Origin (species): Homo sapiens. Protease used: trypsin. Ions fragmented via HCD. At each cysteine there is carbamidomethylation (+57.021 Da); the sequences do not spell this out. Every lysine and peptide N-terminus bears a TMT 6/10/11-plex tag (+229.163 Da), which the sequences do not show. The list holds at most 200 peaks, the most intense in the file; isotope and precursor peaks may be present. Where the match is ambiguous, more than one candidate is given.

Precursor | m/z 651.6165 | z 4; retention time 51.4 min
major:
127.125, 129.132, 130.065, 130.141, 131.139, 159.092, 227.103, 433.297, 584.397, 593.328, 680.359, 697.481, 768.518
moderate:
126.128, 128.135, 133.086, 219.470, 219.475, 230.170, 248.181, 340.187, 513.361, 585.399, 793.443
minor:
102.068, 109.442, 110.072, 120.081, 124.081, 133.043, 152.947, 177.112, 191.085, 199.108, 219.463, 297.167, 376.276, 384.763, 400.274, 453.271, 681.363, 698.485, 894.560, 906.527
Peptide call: GILAIAWSMADPELLLSCGK [99%]
Mods: only the fixed ones; Chemical formula: C112[13C]8H197N25[15N]2O32S2; Calculated mass: 2602.4268 Da; Backbone bonds with an ion: 11 of 19; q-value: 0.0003; Protein match: Protein transport protein Sec31A (SEC31A, O94979); Residues: 262-281; Taxon: Homo sapiens; Observed mass: 2602.437 Da; Order not fixed by the main ion series: G1-I2, W7-L14
Fragment matches:
376.276 y1
433.297 y2
593.328 y3
297.167 y3++
680.359 y4
793.443 y5
906.527 y6
400.274 b2
513.361 b3
584.397 b4
697.481 b5
768.518 b6
199.108 internal PE-CO
227.103 internal PE
340.187 internal PEL
453.271 internal PELL
133.043 imm. C(cam)
159.092 imm. W
230.170 intact tag
126.128 tag reporter
127.125 tag reporter
128.135 tag reporter
129.132 tag reporter
130.141 tag reporter
131.139 tag reporter
585.399 b4 13C
681.363 y4 13C
698.485 b5 13C